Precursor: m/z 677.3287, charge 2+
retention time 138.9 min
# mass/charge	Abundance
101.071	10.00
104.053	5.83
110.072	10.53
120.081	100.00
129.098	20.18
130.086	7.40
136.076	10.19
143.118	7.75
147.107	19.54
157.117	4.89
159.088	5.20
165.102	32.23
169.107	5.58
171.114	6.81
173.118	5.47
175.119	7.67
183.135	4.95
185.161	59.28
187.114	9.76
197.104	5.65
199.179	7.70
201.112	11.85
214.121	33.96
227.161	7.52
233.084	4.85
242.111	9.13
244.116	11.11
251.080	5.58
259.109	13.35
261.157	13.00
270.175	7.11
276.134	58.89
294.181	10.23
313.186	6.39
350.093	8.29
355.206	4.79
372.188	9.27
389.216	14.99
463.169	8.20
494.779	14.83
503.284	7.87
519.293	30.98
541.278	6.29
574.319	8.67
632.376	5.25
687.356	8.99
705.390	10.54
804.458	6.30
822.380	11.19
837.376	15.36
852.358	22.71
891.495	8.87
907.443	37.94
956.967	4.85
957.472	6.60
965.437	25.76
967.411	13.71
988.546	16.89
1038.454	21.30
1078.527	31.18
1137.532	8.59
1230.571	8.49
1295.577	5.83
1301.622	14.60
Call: FQLLC(mmts)EALENK, 99%
Modified residues: methylthio (MMTS) blocking on C5; Calculated monoisotopic mass: 1352.6468 Da; Precursor error: -3.0 ppm; Explained intensity: 35%; Cleavages seen: 6 of 10; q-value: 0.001; Organism: Gallus gallus; Precursor neutral mass: 1352.643 Da; Order taken from the database: F1-Q2, C5-E6, L8-E9, N10-K11
Peak labels: 101.071 (imm(Q)), 120.081 (imm(F)), 130.086 (y1-NH3), 259.109 (b2-NH3), 261.157 (y2), 276.134 (b2), 372.188 (b3-NH3), 389.216 (b3), 463.169 (internal-LC(mmts)EA), 503.284 (y4), 574.319 (y5), 852.358 (y7), 965.437 (y8), 1078.527 (y9)

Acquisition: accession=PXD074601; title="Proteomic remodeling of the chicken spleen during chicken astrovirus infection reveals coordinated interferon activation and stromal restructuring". The sample was prepared from Gallus gallus. Sample conditions: strain: specific-pathogen-free White Leghorn; material: spleen; time: 4 days post-infection. The peptides come from proteins digested with trypsin. Note that the instrument was Q Exactive.